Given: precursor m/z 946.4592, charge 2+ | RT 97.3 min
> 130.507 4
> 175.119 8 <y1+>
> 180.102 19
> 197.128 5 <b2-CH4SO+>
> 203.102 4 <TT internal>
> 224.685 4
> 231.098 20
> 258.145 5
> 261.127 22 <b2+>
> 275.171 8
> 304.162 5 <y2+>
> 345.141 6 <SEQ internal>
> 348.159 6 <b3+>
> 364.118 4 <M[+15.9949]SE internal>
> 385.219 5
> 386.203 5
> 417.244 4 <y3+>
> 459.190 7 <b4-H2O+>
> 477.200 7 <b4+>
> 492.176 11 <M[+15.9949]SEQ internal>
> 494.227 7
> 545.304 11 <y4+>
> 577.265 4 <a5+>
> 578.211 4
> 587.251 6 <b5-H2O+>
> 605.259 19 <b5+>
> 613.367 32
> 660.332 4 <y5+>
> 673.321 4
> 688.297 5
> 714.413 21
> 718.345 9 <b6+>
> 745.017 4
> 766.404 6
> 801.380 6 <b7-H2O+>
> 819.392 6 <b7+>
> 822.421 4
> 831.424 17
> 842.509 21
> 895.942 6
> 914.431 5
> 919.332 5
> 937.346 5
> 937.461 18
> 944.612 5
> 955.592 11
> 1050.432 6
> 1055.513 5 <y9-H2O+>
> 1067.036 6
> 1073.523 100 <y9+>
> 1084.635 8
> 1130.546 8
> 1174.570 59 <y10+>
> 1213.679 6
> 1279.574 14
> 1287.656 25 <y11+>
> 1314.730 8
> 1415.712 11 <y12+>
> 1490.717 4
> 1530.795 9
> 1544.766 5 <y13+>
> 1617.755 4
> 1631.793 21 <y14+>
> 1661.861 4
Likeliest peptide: IM[+15.9949]SEQITPNTTDQLER (99%)
Mods: oxidation on M2
Monoisotopic mass: 1890.8993 Da
Matched intensity: 54%
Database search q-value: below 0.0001
Source protein: Signal transducer and transcription activator (Stat92E, Q24151)
Location: 41-56
Taxon: Drosophila melanogaster
Observed mass: 1890.904 Da
Apparently also in the isolation window: TEMSETEEIKTPLQQK (2+, m/z 946.47): 231.10 [b2+] | 275.17 [y2+] | 578.21 [b5+] | 613.37 [y5+] | 714.41 [y6+] | 842.51 [y7+] | 937.35 [b8+] | 955.59 [y8+] | 1050.43 [b9+] | 1084.64 [y9+] | 1213.68 [y10+] | 1279.57 [b11+] | 1314.73 [y11+] | 1530.80 [y13+]

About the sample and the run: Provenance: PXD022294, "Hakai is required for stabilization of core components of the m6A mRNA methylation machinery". Sample origin: Drosophila melanogaster. Conditions of this sample: strain: S2R+; material: cells; genotype: control knockdown (lacZ dsRNA). The protease here was trypsin. How were the spectra acquired? On Q Exactive Plus, using HCD.